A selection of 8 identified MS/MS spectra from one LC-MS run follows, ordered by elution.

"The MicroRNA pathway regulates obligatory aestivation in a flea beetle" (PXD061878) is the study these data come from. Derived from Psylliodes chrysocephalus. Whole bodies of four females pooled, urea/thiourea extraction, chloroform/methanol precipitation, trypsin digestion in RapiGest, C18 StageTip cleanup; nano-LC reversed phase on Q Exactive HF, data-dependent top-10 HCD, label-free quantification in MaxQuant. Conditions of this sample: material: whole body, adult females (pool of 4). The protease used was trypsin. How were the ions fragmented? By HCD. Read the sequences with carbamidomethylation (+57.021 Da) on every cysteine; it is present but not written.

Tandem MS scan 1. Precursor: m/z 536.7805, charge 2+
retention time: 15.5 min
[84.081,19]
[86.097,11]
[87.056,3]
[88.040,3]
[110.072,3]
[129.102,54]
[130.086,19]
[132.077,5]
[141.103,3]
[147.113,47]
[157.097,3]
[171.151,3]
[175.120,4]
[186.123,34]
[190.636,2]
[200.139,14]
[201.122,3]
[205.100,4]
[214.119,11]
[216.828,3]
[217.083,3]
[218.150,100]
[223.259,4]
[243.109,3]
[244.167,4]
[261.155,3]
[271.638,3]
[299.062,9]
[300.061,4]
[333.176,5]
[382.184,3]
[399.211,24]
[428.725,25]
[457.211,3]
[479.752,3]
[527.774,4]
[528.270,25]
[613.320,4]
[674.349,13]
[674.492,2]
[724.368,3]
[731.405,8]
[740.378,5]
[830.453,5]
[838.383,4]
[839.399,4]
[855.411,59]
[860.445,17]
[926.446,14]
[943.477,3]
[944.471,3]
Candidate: NQRPPFDAK
Confidence: 0.99
Also possible: -
Formula: C47H73N15O14
Precursor mass error: +0.3 ppm
Matched intensity: 70%
Taxon: Psylliodes chrysocephalus
Peak assignments: 147.11 -> y1, 218.15 -> y2, 333.18 -> y3, 674.35 -> y6, 830.45 -> y7, 479.75 -> y8++, 243.11 -> b2, 399.21 -> b3, 740.38 -> b6, 855.41 -> b7, 926.45 -> b8, 129.10 -> y1-H2O, 130.09 -> y1-NH3, 200.14 -> y2-H2O, 201.12 -> y2-NH3, 382.18 -> b3-NH3, 838.38 -> b7-NH3, 87.06 -> a1, 527.77 -> p-H2O++, 528.27 -> p-NH3++, 457.21 -> internal PPFD, 84.08 -> imm(K-NH3), 88.04 -> imm(D)

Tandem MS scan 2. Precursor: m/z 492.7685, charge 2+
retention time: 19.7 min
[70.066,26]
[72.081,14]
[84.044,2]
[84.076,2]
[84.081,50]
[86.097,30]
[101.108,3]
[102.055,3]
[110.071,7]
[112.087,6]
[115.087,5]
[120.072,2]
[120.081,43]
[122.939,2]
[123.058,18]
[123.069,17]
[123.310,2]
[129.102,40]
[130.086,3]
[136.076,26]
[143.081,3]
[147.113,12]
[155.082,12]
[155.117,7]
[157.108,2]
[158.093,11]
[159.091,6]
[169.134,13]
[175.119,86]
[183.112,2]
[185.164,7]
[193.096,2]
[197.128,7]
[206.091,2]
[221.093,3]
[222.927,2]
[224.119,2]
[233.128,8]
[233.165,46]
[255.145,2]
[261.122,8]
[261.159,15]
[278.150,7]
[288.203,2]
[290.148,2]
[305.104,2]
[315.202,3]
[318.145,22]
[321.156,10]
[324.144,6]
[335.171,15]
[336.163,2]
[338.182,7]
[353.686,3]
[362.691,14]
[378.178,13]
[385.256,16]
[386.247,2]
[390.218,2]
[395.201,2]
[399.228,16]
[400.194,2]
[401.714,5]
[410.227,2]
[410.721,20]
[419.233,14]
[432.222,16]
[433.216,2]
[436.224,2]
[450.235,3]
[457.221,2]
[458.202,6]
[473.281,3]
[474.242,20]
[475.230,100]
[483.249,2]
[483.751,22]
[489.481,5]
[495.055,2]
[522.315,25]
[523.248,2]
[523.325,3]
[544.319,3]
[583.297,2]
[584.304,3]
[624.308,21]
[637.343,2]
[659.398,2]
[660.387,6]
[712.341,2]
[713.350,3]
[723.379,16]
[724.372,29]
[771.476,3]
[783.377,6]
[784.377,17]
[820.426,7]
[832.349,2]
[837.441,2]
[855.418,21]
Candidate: FLSDHPIR
Confidence: 0.99
Also possible: -
Formula: C45H69N13O12
Precursor mass error: +3.6 ppm
Matched intensity: 37%
Taxon: Psylliodes chrysocephalus
Peak assignments: 175.12 -> y1, 288.20 -> y2, 385.26 -> y3, 522.32 -> y4, 637.34 -> y5, 724.37 -> y6, 362.69 -> y6++, 419.23 -> y7++, 261.16 -> b2, 157.11 -> y1-H2O, 158.09 -> y1-NH3, 353.69 -> y6-H2O++, 820.43 -> y7-NH3, 410.23 -> y7-H2O++, 410.72 -> y7-NH3++, 233.17 -> a2, 70.07 -> imm(P), 86.10 -> imm(L/I), 110.07 -> imm(H), 112.09 -> imm(R-NH3), 120.08 -> imm(F)

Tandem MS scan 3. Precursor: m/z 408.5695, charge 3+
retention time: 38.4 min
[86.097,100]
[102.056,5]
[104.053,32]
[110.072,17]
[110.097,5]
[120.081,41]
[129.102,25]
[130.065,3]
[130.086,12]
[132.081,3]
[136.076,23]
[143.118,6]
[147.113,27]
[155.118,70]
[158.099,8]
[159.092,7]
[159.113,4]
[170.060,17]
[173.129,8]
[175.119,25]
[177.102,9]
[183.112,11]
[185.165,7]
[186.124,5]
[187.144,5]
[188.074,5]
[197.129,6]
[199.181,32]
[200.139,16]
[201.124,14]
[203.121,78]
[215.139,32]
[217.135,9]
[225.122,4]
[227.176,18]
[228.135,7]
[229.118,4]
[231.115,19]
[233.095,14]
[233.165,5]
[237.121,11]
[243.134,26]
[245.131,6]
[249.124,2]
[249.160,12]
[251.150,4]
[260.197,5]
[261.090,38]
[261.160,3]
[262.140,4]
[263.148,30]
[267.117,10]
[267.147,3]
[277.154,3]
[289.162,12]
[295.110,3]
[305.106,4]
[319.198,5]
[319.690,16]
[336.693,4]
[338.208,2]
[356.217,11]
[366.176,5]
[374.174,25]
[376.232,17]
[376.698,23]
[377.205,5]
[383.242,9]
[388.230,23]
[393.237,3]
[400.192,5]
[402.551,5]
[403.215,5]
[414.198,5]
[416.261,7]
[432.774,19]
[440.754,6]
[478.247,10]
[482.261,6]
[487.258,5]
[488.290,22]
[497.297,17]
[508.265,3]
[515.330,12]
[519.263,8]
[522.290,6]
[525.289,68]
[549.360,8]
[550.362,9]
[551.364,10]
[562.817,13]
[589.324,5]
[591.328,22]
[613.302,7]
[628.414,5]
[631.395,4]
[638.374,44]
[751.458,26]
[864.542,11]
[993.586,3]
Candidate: VMELLIHVNR
Confidence: 0.99
Also possible: -
Formula: C54H94N16O14S
Precursor mass error: +0.9 ppm
Matched intensity: 57%
Taxon: Psylliodes chrysocephalus
Peak assignments: 175.12 -> y1, 289.16 -> y2, 388.23 -> y3, 525.29 -> y4, 263.15 -> y4++, 638.37 -> y5, 319.69 -> y5++, 751.46 -> y6, 376.23 -> y6++, 864.54 -> y7, 432.77 -> y7++, 993.59 -> y8, 497.30 -> y8++, 562.82 -> y9++, 231.12 -> b2, 508.27 -> y4-NH3, 488.29 -> y8-H2O++, 203.12 -> a2, 199.18 -> internal LL-CO, 215.14 -> internal EL-CO, 225.12 -> internal EL-H2O, 227.18 -> internal LL, 233.10 -> internal ME-CO, 243.13 -> internal EL, 251.15 -> internal IH, 261.09 -> internal ME, 338.21 -> internal ELL-H2O, 356.22 -> internal ELL, 374.17 -> internal MEL, 487.26 -> internal MELL, 86.10 -> imm(L/I), 102.06 -> imm(E), 104.05 -> imm(M), 110.07 -> imm(H)

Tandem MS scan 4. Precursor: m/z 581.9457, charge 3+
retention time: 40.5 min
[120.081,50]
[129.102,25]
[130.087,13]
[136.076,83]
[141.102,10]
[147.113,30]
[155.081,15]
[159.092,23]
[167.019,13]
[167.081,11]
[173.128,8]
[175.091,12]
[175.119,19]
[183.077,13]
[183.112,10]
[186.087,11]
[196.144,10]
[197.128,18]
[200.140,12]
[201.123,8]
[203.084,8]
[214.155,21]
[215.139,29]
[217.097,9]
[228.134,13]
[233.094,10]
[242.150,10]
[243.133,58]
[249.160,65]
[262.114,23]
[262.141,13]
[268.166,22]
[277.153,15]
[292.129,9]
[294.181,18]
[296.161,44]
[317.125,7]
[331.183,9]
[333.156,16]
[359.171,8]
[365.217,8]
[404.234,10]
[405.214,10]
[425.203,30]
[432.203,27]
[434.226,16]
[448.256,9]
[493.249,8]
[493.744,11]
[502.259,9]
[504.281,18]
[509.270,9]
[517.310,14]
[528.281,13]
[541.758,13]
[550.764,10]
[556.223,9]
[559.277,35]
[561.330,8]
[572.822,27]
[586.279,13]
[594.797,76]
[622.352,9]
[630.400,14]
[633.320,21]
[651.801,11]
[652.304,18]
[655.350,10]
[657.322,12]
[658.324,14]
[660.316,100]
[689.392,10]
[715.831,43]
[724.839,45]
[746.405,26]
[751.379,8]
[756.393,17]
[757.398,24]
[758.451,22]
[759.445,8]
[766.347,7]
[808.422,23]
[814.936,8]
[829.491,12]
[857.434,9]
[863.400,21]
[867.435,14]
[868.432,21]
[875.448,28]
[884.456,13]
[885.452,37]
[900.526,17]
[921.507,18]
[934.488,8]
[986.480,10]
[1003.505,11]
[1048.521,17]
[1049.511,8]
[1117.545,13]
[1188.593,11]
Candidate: [Gln->pyro-Glu]-QALEMANQELENKDK
Confidence: 0.99
Also possible: -
Formula: C72H118N20O28S
Precursor mass error: +0.4 ppm
Matched intensity: 38%
Taxon: Psylliodes chrysocephalus
Peak assignments: 147.11 -> y1, 262.14 -> y2, 504.28 -> y4, 633.32 -> y5, 746.41 -> y6, 875.45 -> y7, 1003.51 -> y8, 502.26 -> y8++, 1117.55 -> y9, 559.28 -> y9++, 1188.59 -> y10, 594.80 -> y10++, 660.32 -> y11++, 724.84 -> y12++, 183.08 -> b2, 296.16 -> b3, 425.20 -> b4, 129.10 -> y1-H2O, 130.09 -> y1-NH3, 857.43 -> y7-H2O, 986.48 -> y8-NH3, 493.25 -> y8-H2O++, 493.74 -> y8-NH3++, 550.76 -> y9-NH3++, 586.28 -> y10-NH3++, 651.80 -> y11-NH3++, 715.83 -> y12-H2O++, 155.08 -> a2, 268.17 -> a3, 317.13 -> internal MAN
Looks chimeric with: FNAAQLITQR, 2+, precursor 581.32. Ions: 175.12 -> y1, 333.16 -> b3, 517.31 -> y4, 758.45 -> y6, 829.49 -> y7, 900.53 -> y8

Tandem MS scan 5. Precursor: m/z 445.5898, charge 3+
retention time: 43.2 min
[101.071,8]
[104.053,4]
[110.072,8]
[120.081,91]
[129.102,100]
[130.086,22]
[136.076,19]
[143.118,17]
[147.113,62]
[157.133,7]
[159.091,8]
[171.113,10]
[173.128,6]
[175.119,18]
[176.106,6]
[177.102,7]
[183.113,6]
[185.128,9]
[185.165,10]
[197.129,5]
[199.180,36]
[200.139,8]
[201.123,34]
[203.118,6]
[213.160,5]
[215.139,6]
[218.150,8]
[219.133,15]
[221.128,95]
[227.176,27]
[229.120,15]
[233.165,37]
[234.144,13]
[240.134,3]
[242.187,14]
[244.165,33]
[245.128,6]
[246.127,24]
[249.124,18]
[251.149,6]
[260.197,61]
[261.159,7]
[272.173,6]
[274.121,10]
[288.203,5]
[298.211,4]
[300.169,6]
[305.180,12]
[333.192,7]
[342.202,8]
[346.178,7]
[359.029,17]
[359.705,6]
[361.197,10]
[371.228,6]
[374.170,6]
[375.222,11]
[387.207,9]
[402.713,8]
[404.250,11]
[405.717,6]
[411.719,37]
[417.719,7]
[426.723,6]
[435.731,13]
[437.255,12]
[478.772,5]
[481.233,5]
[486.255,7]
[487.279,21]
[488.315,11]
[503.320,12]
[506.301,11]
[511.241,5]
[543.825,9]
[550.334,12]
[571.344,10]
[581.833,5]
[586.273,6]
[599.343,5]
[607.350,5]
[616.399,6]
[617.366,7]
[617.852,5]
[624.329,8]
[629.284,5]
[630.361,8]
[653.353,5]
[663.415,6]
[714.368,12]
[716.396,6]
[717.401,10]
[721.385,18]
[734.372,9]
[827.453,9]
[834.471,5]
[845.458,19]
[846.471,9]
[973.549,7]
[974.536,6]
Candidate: TFIKEDIIDIK
Confidence: 0.99
Also possible: -
Formula: C62H103N13O19
Precursor mass error: -1.3 ppm
Matched intensity: 42%
Taxon: Psylliodes chrysocephalus
Peak assignments: 147.11 -> y1, 260.20 -> y2, 375.22 -> y3, 488.32 -> y4, 845.46 -> y7, 973.55 -> y8, 487.28 -> y8++, 543.83 -> y9++, 617.37 -> y10++, 249.12 -> b2, 734.37 -> b6, 129.10 -> y1-H2O, 130.09 -> y1-NH3, 242.19 -> y2-H2O, 827.45 -> y7-H2O, 478.77 -> y8-NH3++, 221.13 -> a2, 342.20 -> internal DII, 371.23 -> internal IKE, 486.26 -> internal IKED, 120.08 -> imm(F)

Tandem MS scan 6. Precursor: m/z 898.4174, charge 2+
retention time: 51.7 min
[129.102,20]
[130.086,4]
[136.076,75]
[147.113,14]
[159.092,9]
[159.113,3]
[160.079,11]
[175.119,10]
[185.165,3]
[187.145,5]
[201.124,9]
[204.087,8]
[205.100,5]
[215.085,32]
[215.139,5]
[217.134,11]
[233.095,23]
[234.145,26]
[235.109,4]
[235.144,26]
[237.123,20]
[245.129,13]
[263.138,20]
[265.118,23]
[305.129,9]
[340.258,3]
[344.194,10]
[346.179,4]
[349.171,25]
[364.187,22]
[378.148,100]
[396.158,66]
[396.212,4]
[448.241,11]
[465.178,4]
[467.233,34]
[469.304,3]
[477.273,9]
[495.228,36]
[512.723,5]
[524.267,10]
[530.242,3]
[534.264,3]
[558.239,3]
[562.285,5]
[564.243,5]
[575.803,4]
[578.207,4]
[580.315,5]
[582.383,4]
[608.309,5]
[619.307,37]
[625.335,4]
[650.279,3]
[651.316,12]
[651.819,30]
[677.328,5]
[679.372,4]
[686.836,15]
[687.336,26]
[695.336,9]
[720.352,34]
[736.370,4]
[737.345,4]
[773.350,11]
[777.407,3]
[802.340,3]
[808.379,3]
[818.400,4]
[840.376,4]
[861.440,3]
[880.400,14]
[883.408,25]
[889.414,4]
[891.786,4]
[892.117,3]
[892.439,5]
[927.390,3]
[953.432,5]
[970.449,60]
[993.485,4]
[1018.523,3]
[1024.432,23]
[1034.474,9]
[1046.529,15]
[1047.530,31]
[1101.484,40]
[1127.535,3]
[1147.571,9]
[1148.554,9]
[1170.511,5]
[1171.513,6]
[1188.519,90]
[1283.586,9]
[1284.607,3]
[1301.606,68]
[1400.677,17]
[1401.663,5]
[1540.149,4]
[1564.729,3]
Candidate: MTYVLSMSYTGNVDSK
Confidence: 0.99
Also possible: -
Formula: C77H122N18O27S2
Precursor mass error: +1.9 ppm
Matched intensity: 70%
Peak assignments: 147.11 -> y1, 234.15 -> y2, 349.17 -> y3, 448.24 -> y4, 562.29 -> y5, 619.31 -> y6, 720.35 -> y7, 883.41 -> y8, 970.45 -> y9, 1101.48 -> y10, 1188.52 -> y11, 1301.61 -> y12, 1400.68 -> y13, 233.10 -> b2, 396.16 -> b3, 495.23 -> b4, 608.31 -> b5, 695.34 -> b6, 129.10 -> y1-H2O, 130.09 -> y1-NH3, 953.43 -> y9-NH3, 1170.51 -> y11-H2O, 1283.59 -> y12-H2O, 215.09 -> b2-H2O, 378.15 -> b3-H2O, 677.33 -> b6-H2O, 808.38 -> b7-H2O, 205.10 -> a2, 467.23 -> a4, 580.32 -> a5, 889.41 -> p-H2O++, 201.12 -> internal LS, 235.14 -> internal YV-CO, 237.12 -> internal TY-CO, 263.14 -> internal YV, 265.12 -> internal TY, 346.18 -> internal TYV-H2O, 364.19 -> internal TYV, 477.27 -> internal TYVL, 136.08 -> imm(Y), 1171.51 -> y11-H2O isotope

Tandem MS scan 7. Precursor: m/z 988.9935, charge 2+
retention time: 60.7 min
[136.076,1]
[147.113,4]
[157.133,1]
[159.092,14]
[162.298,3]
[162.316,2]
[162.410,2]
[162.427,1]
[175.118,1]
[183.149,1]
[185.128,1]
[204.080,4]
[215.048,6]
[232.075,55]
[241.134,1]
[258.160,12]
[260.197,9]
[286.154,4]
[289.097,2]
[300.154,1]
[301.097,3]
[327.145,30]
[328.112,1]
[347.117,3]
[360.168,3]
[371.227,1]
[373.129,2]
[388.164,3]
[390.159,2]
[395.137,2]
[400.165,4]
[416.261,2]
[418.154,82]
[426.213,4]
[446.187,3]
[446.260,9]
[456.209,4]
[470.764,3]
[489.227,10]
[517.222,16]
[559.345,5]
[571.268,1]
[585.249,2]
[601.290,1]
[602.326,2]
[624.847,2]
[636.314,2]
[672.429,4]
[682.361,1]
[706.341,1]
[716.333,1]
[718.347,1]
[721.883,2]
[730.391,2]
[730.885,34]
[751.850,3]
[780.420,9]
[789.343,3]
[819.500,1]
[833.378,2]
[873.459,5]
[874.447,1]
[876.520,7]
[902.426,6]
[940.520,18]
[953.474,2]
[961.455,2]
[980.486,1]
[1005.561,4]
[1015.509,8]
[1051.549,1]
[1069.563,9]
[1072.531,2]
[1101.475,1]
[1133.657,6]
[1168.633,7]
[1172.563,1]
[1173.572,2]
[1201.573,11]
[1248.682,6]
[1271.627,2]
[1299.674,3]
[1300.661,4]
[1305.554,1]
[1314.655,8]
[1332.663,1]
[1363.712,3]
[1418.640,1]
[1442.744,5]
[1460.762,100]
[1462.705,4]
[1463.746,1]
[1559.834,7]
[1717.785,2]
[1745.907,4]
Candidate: ACWVPDDKEGFLLGEIK
Confidence: 0.99
Also possible: -
Formula: C90H137N21O27S
Precursor mass error: +0.6 ppm
Matched intensity: 70%
Taxon: Psylliodes chrysocephalus
Peak assignments: 147.11 -> y1, 260.20 -> y2, 446.26 -> y4, 559.35 -> y5, 672.43 -> y6, 819.50 -> y7, 876.52 -> y8, 1005.56 -> y9, 1133.66 -> y10, 1248.68 -> y11, 624.85 -> y11++, 1363.71 -> y12, 682.36 -> y12++, 1460.76 -> y13, 730.89 -> y13++, 1559.83 -> y14, 780.42 -> y14++, 1745.91 -> y15, 873.46 -> y15++, 953.47 -> y16++, 232.08 -> b2, 418.15 -> b3, 517.22 -> b4, 1101.48 -> b9, 1305.55 -> b11, 1418.64 -> b12, 1717.79 -> b15, 371.23 -> y3-H2O, 1442.74 -> y13-H2O, 721.88 -> y13-H2O++, 204.08 -> a2, 390.16 -> a3, 489.23 -> a4, 980.49 -> p-NH3++, 258.16 -> internal WV-CO, 286.15 -> internal WV, 300.15 -> internal LGE, 328.11 -> internal PDD, 347.12 -> internal CW, 446.19 -> internal CWV, 456.21 -> internal PDDK, 585.25 -> internal PDDKE, 159.09 -> imm(W)

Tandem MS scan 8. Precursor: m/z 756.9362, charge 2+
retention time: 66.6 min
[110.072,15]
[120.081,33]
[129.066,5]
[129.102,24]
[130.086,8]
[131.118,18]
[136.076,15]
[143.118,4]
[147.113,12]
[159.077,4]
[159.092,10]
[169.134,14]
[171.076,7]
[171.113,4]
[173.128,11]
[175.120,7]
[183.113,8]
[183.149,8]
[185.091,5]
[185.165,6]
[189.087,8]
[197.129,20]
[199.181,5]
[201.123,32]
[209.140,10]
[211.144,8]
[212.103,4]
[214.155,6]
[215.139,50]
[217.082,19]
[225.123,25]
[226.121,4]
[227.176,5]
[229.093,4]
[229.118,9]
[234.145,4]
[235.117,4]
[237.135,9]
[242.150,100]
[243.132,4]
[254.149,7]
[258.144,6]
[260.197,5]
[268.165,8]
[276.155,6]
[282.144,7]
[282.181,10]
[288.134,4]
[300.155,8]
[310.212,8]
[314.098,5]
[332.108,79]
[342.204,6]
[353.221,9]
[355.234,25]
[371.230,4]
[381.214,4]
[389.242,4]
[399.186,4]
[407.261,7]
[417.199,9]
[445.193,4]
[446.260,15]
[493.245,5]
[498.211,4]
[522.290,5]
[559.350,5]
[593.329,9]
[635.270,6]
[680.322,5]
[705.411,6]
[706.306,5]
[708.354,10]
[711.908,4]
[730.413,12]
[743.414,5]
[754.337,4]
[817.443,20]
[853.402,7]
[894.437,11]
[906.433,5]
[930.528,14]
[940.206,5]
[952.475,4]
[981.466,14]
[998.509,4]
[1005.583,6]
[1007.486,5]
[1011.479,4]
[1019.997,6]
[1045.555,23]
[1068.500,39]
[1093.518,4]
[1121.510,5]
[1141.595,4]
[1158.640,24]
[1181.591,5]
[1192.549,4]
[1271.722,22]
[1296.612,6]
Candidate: LQILDLSGNIGIEK
Confidence: 0.99
Also possible: -
Formula: C67H117N17O22
Precursor mass error: +1.3 ppm
Matched intensity: 34%
Taxon: Psylliodes chrysocephalus
Peak assignments: 147.11 -> y1, 276.16 -> y2, 389.24 -> y3, 446.26 -> y4, 559.35 -> y5, 730.41 -> y7, 817.44 -> y8, 930.53 -> y9, 1045.56 -> y10, 1158.64 -> y11, 1271.72 -> y12, 242.15 -> b2, 355.23 -> b3, 129.10 -> y1-H2O, 130.09 -> y1-NH3, 258.14 -> y2-H2O, 371.23 -> y3-H2O, 225.12 -> b2-NH3, 214.16 -> a2, 282.14 -> internal GIE-H2O, 300.16 -> internal GIE, 342.20 -> internal ILD